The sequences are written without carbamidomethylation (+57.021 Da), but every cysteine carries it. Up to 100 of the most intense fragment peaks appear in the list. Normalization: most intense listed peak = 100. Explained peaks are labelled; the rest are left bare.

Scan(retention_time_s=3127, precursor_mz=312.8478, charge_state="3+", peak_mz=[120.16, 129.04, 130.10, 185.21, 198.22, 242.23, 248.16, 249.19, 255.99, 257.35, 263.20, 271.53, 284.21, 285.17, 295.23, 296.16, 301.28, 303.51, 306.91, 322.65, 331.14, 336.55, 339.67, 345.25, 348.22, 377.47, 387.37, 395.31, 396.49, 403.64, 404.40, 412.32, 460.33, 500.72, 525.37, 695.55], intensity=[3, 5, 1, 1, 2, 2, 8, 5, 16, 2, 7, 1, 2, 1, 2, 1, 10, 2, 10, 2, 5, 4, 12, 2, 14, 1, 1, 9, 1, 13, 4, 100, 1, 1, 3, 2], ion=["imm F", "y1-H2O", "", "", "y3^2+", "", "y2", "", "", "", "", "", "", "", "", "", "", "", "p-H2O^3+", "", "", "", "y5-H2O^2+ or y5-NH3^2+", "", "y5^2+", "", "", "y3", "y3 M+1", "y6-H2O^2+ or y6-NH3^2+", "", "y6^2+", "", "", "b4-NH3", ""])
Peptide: IKWNFTK
Certainty: 98%
Mods: none
Elemental formula: C46H69N11O10
Precursor error: -1.4 ppm
Matched intensity: 70%
Species: Staphylococcus aureus

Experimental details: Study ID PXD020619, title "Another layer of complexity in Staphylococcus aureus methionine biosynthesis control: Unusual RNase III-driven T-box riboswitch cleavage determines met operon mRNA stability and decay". Sample source (organism): Staphylococcus aureus subsp. aureus str. Newman. Protease for the digest: trypsin. MS2 fragmentation method: CID. MS2 resolution: low (0.5 m/z tolerance).